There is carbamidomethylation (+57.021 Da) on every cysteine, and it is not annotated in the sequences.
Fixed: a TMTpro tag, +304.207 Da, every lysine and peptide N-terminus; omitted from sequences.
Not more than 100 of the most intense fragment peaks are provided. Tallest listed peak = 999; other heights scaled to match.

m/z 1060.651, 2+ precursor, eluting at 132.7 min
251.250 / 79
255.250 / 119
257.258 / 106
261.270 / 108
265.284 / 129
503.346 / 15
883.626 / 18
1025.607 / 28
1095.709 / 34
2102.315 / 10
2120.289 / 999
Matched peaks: y2 +KK at 883.63, y4 +PD at 1095.71, b2 +VV at 503.35, b6 at 1025.61, parent at 2120.29
Top hit: VVFIFDPDKK
Conf.: highly likely, 90%
Also possible: none
PTMs: only the fixed ones
Formula: C83[13C]21H165N15[15N]6O24
Intensity explained: 66%

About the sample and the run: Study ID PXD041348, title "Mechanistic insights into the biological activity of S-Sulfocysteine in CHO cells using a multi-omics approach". Derived from Cricetulus griseus. Experimental condition: run type: fraction series; strain: CHO-K1 GS; material: cells; extract: tryptic peptides, high pH reversed-phase fraction; fraction: fraction 4. The peptides result from digestion with trypsin. What were the spectra measured on? timsTOF Pro.